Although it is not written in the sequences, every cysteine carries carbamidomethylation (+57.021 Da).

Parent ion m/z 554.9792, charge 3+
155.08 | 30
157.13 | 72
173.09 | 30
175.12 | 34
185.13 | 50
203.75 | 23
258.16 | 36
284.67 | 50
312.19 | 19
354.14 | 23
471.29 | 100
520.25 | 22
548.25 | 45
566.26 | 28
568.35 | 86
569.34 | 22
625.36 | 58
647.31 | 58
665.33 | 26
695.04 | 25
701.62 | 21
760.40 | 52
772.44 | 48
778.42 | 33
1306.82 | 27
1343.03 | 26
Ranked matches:
  EALDHVLLFGPPGLGK - 0.90
Modified residues: none | Formula: C78H123N19O21 | Calculated monoisotopic mass: 1661.9141 Da | Mass error: +1.0 ppm | Backbone bonds with an ion: 7 of 15 | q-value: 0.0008 | Order taken from the database: E1-H5, P12-K16
Fragment assignments:
ion	m/z
int(GP)	155.08
int(AL-CO)	157.13
a2	173.09
int(AL)	185.13
y6 2+	284.67
y5	471.29
b5-H2O	548.25
b5	566.26
y6	568.35
y7	625.36
b6-H2O	647.31
b6	665.33
b7-H2O	760.40
y8	772.44
b7	778.42

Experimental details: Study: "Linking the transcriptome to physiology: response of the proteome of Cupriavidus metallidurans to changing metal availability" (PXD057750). In terms of species, the sample is from Cupriavidus metallidurans CH34. Sample conditions: medium: Tris-buffered mineral salt medium with sodium gluconate. Proteins were subjected to digestion with trypsin. Precursors were fragmented using HCD; instrument: Orbitrap Exploris 480.